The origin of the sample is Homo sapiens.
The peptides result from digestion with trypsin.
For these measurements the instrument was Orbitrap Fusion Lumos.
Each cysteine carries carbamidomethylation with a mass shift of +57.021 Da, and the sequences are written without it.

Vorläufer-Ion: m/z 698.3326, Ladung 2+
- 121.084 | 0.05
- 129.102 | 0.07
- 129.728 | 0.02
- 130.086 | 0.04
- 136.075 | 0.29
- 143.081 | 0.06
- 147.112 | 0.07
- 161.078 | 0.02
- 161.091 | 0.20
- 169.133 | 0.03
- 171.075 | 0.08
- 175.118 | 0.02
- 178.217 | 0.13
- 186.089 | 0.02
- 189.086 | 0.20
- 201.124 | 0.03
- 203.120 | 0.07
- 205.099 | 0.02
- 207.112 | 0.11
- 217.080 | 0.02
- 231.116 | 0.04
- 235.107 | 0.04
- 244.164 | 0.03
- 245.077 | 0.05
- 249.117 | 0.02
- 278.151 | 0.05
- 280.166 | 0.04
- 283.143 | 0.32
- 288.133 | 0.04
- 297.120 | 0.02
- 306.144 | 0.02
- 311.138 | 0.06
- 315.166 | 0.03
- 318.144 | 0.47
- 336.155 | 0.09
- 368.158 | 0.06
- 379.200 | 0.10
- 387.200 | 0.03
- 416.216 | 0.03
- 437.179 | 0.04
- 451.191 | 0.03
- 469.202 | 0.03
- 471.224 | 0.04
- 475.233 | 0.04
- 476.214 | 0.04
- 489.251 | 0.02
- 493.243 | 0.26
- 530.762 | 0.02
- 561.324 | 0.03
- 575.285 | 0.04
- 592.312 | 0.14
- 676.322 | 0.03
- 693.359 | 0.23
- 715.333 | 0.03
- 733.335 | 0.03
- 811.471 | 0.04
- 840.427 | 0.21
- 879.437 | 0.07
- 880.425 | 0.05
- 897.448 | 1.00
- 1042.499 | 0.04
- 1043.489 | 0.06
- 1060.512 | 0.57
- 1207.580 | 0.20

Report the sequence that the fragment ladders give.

The 2+ precursor at m/z 698.3326 corresponds to a neutral mass of 1394.651 Da.

y series (read from the C-terminus; start 19.018, water plus a proton):
y1 147.112: +128.094 = K
y2 278.151: +131.039 = M
y3 379.200: +101.049 = T
y4 493.243: +114.043 = N
y5 592.312: +99.069 = V
y6 693.359: +101.047 = T
y7 840.427: +147.068 = F
y8 897.448: +57.021 = G
y9 1060.512: +163.064 = Y
y10 1207.580: +147.068 = F
Step from the last y ion to MH+: 188.08 = maybe G + M, or S + T; order not shown

In the b series, reading runs from the N-terminus and begins at a proton (1.007):
b2 189.086: +188.079 = maybe G + M, or S + T; order not shown
b3 336.155: +147.069 = F

Result: [188.079]FYGFTVNTMK, incomplete where a mass is shown.

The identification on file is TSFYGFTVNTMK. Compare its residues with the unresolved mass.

188.079: TS, 188.080 by calculation
Total: 1394.654 Da calculated, 1394.651 Da from the precursor.

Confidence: 0.99
Fragment annotation:
129.10 → y1-H2O+
130.09 → y1-NH3+
136.08 → immonium Y
147.11 → y1+
161.09 → a2+
171.08 → b2-H2O+
189.09 → b2+
201.12 → internal TV
205.10 → internal GF
207.11 → internal SF-CO
235.11 → internal SF
278.15 → y2+
283.14 → internal FY-CO
288.13 → internal GFT-H2O
306.14 → internal GFT
311.14 → internal FY
315.17 → internal TVN
318.14 → b3-H2O+
336.16 → b3+
368.16 → internal FYG
379.20 → y3+
416.22 → internal TVNT
475.23 → y4-H2O+
476.21 → y4-NH3+
493.24 → y4+
530.76 → y9++
575.29 → y5-NH3+
592.31 → y5+
693.36 → y6+
840.43 → y7+
879.44 → y8-H2O+
880.43 → y8-NH3+
897.45 → y8+
1042.50 → y9-H2O+
1043.49 → y9-NH3+
1060.51 → y9+
1207.58 → y10+